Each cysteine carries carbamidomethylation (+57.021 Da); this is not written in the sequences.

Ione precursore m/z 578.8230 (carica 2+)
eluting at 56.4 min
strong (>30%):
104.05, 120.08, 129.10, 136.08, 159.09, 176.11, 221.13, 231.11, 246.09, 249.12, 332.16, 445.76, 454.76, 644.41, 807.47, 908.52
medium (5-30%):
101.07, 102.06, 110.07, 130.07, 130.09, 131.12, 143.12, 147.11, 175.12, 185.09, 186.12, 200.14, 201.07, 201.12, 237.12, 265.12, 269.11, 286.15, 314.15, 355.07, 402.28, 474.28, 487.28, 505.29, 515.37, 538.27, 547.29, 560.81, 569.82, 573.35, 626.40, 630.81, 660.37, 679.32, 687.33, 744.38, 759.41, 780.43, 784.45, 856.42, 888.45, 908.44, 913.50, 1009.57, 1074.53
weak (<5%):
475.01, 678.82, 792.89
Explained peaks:
102.06 E immonium
120.08 F immonium
129.10 y1-18
130.09 y1-17
136.08 Y immonium
147.11 y1
221.13 a2
231.11 b2-18
237.12 TY-28 internal
249.12 b2
265.12 TY internal
332.16 b3-18
402.28 y3
445.76 y7-18^2
454.76 y7^2
505.29 y8^2
515.37 y4
569.82 prec-18^2
626.40 y5-18
644.41 y5
807.47 y6
908.52 y7
1009.57 y8
Possible identities: {"FTTYEIRVK": 0.99}
Chemical formula: C54H85N13O15; Monoisotopic mass: 1155.6288 Da; Error: +2.3 ppm; Bonds covered: 7 of 8; Protein match: Sorting nexin-3 (SNX3, O60493); Residues: 46-54; Measured neutral mass: 1155.631 Da

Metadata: The analysed material came from Homo sapiens. Recorded for this sample: strain: K562; material: cytoplasmic fraction; extract: total protein; method: nanoLC-MS/MS Q Exactive Plus, data-dependent. Peptides were generated by digestion with trypsin. The spectra were recorded with HCD fragmentation.